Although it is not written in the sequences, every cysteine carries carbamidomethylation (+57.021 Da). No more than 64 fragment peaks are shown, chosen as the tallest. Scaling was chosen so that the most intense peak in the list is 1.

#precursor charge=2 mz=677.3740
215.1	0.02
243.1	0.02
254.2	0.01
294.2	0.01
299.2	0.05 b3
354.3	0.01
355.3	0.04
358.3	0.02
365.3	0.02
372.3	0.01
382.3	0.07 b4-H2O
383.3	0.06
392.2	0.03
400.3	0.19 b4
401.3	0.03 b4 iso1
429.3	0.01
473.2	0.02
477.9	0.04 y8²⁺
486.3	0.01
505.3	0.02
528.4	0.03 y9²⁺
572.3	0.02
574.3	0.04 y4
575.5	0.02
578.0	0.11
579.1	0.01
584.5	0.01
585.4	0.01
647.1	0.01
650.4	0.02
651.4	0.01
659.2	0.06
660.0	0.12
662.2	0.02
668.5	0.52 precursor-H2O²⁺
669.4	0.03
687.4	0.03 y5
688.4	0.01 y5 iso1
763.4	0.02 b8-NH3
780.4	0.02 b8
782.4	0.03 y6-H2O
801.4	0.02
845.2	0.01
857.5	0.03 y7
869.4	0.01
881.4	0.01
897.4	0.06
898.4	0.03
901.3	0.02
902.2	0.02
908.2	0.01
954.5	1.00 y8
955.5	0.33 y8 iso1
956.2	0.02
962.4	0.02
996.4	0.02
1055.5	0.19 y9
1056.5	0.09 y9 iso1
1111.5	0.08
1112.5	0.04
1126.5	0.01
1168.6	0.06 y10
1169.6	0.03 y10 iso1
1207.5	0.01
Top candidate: ANLTPGLLTYYK
Match probability: 99%
Molecular formula: C64H100N14O18
Precursor mass error: -0.4 ppm
Explained intensity: 70%
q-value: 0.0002
Neutral mass: 1352.733 Da
Residues whose order the peaks leave open: A1-N2, G6-L7, T9-K12

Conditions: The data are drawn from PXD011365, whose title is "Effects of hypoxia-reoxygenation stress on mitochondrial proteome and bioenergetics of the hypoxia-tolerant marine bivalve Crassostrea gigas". Taxon: Magallana gigas. The sample: material: gill mitochondria; extract: phosphoprotein-enriched mitochondrial proteins. The sample was digested using trypsin. The method of fragmentation was CID. Fragments were measured at unit resolution, so match them within 0.5 m/z.